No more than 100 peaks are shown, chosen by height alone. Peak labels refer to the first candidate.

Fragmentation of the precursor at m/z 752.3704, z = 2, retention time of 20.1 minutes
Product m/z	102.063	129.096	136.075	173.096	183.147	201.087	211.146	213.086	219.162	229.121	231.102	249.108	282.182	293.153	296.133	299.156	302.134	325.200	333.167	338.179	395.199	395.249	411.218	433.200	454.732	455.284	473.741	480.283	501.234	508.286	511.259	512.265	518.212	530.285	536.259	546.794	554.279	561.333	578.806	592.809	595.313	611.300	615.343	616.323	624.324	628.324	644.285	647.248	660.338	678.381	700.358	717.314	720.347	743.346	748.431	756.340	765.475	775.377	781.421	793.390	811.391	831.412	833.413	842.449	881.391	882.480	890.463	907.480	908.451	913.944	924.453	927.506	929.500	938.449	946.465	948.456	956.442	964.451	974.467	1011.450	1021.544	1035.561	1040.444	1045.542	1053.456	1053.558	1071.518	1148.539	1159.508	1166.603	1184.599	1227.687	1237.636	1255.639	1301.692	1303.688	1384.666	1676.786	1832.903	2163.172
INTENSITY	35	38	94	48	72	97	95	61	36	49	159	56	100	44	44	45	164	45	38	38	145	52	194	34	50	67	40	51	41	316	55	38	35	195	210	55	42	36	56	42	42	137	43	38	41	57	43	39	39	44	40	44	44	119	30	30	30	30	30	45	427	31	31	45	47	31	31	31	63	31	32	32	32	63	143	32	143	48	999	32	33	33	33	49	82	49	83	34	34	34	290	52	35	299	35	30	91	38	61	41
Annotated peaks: y(2) +ET at 249.11, y(5) +PLA at 530.29, b(4) at 395.20, b(5) +I at 508.29, b(6) +S at 595.31, b(8) +TD at 811.39, b(9) +Y at 974.47, b(10) +P at 1071.52, b(10)^2 at 536.26, b(11) +L at 1184.60, b(11)^2 at 592.81, b(12) +A at 1255.64, b(12)^2 at 628.32, b(13) +E at 1384.67, y(2)-18 at 231.10, y(3)-18 at 302.13, b(7)-18 at 678.38, b(8)-18 at 793.39, b(9)-18 at 956.44, b(11)-18 at 1166.60, b(12)-18 at 1237.64, a(9) at 946.47, prec-18^2 at 743.35, int. AE-28 at 173.10, int. PL-28 at 183.15, int. AE at 201.09, int. PL at 211.15, int. PLA at 282.18, int. HIS at 338.18, int. PLAE at 411.22, Imm-Y at 136.08
Best match: SLGHISTDYPLAET - 99%
Theoretical neutral mass: 1502.7253 Da
Precursor mass error: +0.6 ppm
Cleavages seen: 9 of 13
Protein match: Zinc transporter ZIP3 (SLC39A3, Q9BRY0)
Position in protein: 76-89
Observed mass: 1502.726 Da

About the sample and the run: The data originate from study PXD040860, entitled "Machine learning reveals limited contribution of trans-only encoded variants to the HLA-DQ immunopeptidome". Species sampled: Homo sapiens. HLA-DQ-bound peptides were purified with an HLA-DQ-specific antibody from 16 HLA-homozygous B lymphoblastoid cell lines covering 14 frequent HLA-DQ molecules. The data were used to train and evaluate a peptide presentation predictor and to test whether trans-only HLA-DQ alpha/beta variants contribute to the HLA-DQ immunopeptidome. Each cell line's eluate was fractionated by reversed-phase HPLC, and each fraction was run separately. The sample: run type: fraction series; strain: IHW09093; material: HLA-homozygous B lymphoblastoid cells; medium: RPMI with 15% fetal bovine serum and sodium pyruvate; extract: HLA-DQ-bound peptides (SPVL3 antibody affinity eluate); fraction: RP-HPLC fraction 21. The peptides under study were measured in the absence of a protease digestion step. Instrument of acquisition: TripleTOF 5600.